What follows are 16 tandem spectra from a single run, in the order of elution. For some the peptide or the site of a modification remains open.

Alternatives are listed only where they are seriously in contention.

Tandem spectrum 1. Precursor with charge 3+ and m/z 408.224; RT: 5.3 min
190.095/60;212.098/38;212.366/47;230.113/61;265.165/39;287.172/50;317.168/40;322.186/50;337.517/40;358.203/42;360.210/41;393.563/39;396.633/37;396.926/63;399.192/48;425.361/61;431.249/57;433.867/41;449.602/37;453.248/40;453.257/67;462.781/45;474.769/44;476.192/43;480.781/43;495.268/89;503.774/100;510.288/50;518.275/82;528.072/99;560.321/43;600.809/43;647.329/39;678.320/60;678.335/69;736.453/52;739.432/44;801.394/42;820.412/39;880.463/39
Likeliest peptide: SKAAHKQEPGLG, probability 0.55; else other, probability 0.45
Peak annotations: b3 (287.172), b4 (358.203), b5 (495.268), b8 (880.463)

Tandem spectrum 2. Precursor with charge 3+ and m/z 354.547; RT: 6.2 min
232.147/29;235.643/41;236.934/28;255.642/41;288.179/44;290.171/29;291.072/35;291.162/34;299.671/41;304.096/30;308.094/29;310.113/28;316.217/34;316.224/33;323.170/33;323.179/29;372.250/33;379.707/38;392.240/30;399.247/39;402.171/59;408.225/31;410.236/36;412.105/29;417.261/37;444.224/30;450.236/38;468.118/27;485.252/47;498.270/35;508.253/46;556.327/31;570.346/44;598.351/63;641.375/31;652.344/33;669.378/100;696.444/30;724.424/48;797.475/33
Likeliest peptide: RNKAQAKVF, probability 0.75; else other, probability 0.25
Peak annotations: b4(2+) (235.643), b5-NH3(2+) (291.162), b5(2+) (299.671), b3 (399.247), a5 (570.346), b5 (598.351), b6-NH3 (652.344), b6 (669.378), b7 (797.475)

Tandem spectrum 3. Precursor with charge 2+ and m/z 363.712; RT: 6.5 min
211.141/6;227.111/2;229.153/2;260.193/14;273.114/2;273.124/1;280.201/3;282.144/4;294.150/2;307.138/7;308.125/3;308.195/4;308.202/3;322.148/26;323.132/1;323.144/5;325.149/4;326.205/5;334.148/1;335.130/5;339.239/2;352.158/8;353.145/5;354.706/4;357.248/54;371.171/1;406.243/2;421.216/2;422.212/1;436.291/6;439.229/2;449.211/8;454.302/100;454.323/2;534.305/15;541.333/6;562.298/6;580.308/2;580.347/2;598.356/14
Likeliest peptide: QGSPPLK, probability 0.90
Formula: C32H55N9O10
Peak annotations: y2 (260.193), b3 (273.124), internal SPP (282.144), internal PPL (308.195), y3-H2O (339.239), b4-H2O (352.158), b4-NH3 (353.145), precursor-H2O(2+) (354.706), y3 (357.248), y4-H2O (436.291), b5-H2O (449.211), y4 (454.302), y5 (541.333), b6-H2O (562.298), b6 (580.308), y6-H2O (580.347), y6 (598.356)

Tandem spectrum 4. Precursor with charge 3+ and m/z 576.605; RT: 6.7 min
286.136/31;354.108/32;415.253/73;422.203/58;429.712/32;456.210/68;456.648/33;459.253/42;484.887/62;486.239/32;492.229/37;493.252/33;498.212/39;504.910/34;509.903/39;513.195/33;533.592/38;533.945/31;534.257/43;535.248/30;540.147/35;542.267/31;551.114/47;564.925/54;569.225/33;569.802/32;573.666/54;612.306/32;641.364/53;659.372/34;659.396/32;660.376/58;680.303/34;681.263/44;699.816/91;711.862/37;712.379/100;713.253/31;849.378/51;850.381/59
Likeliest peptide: none found

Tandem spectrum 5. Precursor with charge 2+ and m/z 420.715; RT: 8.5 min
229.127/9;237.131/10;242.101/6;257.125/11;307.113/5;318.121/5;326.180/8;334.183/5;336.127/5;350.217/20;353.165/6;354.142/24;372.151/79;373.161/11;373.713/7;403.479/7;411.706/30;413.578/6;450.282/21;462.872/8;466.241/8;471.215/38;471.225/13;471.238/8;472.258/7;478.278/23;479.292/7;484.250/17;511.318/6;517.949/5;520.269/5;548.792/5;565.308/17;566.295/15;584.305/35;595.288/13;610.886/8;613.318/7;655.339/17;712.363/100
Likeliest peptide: GAGALVHSE, probability 0.98
Formula: C35H57N11O13 | Source protein: Cysteine and glycine-rich protein 1 (Csrp1, P97315) | Taxon: Mus musculus
Peak annotations: a4 (229.127), b4 (257.125), internal LVH (350.217), y3-H2O (354.142), y3 (372.151), precursor-H2O(2+) (411.706), y4 (471.215), y5-H2O (566.295), y5 (584.305), y6 (655.339), y7 (712.363)

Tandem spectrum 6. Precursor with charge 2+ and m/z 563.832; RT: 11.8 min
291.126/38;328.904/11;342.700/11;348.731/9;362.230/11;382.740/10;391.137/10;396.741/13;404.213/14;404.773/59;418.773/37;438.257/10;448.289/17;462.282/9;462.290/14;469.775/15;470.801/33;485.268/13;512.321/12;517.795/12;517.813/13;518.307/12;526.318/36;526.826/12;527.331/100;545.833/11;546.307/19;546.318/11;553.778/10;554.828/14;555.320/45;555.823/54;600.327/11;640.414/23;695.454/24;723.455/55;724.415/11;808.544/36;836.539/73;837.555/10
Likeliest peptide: RELKPVLSQG, probability 0.85; else other, probability 0.15
Formula: C49H87N15O15 | Source protein: AP-3 complex subunit beta-1 (Ap3b1, Q9Z1T1) | Taxon: Mus musculus
Peak annotations: b6(2+) (362.230), y4 (404.213), b7(2+) (418.773), b8(2+) (462.290), y5-H2O (485.268), b9(2+) (526.318), b4 (527.331), precursor-H2O(2+) (554.828), precursor-NH3(2+) (555.320), precursor-NH3(2+) 13C (555.823), a6 (695.454), b6 (723.455), a7 (808.544), b7 (836.539)

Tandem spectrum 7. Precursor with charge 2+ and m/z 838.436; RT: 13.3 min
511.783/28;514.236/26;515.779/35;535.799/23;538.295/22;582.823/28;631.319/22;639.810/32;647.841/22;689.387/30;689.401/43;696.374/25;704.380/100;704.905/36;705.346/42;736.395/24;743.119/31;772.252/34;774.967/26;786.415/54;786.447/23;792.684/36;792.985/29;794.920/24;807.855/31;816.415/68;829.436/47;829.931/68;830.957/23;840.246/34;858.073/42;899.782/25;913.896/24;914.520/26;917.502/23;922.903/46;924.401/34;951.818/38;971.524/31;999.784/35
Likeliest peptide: TTTRKTPQGPPEIYS, probability 0.90
Formula: C73H118N20O25 | Source protein: Protein CDV3 (Cdv3, Q4VAA2) | Taxon: Mus musculus
Peak annotations: b12(2+) (647.841), b6 (689.401), b13(2+) (704.380), y6 (705.346), b7 (786.447), precursor-H2O(2+) (829.436), precursor-NH3(2+) (829.931), b8 (914.520), b9 (971.524)

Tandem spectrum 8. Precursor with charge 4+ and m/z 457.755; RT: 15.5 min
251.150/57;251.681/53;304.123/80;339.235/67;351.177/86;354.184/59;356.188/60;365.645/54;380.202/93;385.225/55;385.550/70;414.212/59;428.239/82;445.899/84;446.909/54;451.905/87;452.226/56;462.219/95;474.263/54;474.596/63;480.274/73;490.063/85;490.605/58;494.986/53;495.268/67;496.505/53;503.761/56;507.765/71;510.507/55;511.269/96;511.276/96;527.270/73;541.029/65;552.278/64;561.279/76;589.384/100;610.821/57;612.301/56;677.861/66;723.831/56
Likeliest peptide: no peptide assigned

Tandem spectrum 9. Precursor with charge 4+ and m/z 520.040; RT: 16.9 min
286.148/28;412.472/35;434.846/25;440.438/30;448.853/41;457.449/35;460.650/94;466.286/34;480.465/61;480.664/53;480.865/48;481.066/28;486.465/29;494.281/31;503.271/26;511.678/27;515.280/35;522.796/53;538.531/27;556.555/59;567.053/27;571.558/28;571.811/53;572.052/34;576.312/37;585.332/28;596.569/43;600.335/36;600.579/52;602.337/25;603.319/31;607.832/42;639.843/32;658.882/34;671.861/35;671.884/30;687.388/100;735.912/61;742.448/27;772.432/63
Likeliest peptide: unassigned

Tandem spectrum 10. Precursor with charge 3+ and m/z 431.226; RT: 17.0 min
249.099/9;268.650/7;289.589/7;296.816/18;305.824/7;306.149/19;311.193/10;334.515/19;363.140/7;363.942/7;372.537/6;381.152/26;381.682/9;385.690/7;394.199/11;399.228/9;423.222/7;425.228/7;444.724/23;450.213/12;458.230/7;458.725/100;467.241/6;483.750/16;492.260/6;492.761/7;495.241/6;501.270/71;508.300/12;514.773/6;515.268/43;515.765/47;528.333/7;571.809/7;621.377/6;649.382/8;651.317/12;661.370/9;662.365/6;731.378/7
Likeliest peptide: HQDLHRELLM, probability 0.98
Formula: C55H90N18O16S | Source protein: Protein FAM107B (Fam107b, Q3TGF2) | Taxon: Mus musculus
Peak annotations: b2-NH3 (249.099), b3-H2O (363.140), b3 (381.152), b6-NH3(2+) (385.690), b6(2+) (394.199), precursor-H2O(3+) (425.228), b7-NH3(2+) (450.213), b7(2+) (458.725), b8(2+) (515.268), b8(2+) 13C (515.765), b9(2+) (571.809), y5 (661.370)

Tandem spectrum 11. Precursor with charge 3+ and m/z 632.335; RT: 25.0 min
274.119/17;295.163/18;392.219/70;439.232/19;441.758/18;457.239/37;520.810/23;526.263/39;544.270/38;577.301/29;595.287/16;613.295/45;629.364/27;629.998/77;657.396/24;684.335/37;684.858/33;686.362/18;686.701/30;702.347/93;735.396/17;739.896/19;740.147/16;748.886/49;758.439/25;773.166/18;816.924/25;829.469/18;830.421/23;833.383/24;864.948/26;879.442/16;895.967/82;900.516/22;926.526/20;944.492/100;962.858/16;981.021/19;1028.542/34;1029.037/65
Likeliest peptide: no peptide assigned

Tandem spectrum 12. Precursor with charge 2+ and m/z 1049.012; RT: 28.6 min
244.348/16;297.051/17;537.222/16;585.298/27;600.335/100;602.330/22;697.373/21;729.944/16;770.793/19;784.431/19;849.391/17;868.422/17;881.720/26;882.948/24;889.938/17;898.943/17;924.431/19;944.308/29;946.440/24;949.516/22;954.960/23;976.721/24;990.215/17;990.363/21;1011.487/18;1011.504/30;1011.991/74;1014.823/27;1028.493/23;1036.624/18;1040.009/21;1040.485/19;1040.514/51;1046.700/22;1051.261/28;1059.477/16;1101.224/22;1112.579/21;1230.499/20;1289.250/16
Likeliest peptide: EKPSSPSPMPSSTPSPSLNLG, probability 0.50; else other, probability 0.50
Peak annotations: y6 (600.335), y8 (784.431), b9-NH3 (924.431), b19-NH3(2+) (946.440), b19(2+) (954.960), b20(2+) (1011.504), precursor-H2O(2+) (1040.009), precursor-NH3(2+) (1040.485), precursor-H2O(2+) 13C (1040.514)

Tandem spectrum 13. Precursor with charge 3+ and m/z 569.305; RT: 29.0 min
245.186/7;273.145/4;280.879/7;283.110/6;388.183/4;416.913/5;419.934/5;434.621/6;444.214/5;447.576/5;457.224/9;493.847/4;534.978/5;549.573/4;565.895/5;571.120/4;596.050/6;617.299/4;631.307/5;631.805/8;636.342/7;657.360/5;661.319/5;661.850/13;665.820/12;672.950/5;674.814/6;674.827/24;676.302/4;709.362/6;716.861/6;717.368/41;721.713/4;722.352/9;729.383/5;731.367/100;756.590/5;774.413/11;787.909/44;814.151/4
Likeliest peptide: YSRRHPDYSVSLLL, probability 0.90
Formula: C77H120N22O22 | Source protein: Albumin (Alb, P07724) | Taxon: Mus musculus
Peak annotations: y2 (245.186), b10(2+) (631.307), b11-H2O(2+) (665.820), b11(2+) (674.827), b12-H2O(2+) (722.352), b12(2+) (731.367), b13(2+) (787.909)

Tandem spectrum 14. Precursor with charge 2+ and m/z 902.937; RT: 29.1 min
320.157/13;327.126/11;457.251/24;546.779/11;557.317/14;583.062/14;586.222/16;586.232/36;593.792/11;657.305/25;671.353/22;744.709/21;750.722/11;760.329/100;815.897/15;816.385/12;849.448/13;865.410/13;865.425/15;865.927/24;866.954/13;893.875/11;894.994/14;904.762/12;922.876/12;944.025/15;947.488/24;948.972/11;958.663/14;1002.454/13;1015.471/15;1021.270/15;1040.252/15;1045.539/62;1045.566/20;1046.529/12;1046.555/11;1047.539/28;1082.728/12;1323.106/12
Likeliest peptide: ASRAAVDAGFVPNDMQVG, probability 0.90
Formula: C76H121N23O26S | Source protein: Electron transfer flavoprotein subunit alpha, mitochondrial (Etfa, Q99LC5) | Taxon: Mus musculus
Peak annotations: b5 (457.251), internal PNDMQ (586.232), b7 (671.353), y7 (760.329), b16(2+) (815.897), b17(2+) (865.425), b17(2+) 13C (865.927), b11 (1045.539)

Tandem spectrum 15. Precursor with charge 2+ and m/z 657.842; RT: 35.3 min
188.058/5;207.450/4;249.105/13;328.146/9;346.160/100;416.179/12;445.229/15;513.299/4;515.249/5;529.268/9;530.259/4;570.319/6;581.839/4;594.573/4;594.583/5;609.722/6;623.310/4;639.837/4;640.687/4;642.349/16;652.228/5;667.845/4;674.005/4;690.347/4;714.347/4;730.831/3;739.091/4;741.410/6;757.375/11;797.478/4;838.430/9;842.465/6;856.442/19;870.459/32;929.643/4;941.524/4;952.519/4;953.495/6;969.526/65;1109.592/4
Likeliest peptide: GDKDILDIVPTE, probability 0.98
Formula: C57H95N13O22
Peak annotations: y2 (249.105), y3 (346.160), b4 (416.179), y4 (445.229), b5 (529.268), b6 (642.349), b7 (757.375), a8 (842.465), b8 (870.459), b9 (969.526)

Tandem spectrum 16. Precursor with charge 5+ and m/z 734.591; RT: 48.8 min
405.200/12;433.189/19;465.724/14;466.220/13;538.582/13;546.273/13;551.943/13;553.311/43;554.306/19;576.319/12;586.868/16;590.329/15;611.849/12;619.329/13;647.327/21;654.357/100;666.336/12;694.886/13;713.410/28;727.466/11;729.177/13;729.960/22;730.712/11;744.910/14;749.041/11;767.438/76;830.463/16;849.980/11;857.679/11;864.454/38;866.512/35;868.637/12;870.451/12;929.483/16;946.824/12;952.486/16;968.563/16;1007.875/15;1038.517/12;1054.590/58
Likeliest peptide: none found

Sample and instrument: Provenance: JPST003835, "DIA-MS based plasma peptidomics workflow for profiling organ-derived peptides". The sample material stems from Mus musculus. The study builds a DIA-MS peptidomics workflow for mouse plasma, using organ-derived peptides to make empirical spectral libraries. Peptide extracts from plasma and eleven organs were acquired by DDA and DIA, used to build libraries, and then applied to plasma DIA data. Conditions of this sample: material: kidney; extract: endogenous peptide extract. Measurement was carried out with no protease digestion. Mass spectrometer used: timsTOF HT.